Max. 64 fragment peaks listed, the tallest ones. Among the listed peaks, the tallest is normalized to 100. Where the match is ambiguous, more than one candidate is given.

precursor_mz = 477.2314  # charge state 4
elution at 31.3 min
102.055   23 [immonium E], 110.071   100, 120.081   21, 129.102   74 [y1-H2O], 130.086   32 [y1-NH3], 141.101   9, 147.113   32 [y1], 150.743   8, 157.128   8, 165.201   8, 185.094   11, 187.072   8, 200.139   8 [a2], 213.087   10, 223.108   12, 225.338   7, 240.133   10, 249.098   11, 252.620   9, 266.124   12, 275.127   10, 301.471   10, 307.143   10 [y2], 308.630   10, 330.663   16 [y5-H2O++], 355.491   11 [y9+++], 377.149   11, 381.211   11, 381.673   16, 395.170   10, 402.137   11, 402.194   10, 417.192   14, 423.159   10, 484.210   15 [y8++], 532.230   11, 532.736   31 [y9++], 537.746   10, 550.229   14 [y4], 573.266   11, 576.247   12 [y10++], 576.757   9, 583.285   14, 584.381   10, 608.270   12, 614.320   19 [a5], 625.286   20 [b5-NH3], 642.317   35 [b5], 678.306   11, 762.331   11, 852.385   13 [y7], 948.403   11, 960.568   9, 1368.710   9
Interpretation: NLREEISPDSSKNEC(cam)K (firm)
Share of listed intensity explained: 43%
Bonds covered: 8 of 15
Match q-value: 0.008
Observed mass: 1904.896 Da
Order not fixed by the main ion series: N1-E5, S10-K12, N13-E14

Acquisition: Organism: Sus scrofa domesticus. Proteolysis: trypsin. These are HCD spectra acquired on Q Exactive HF.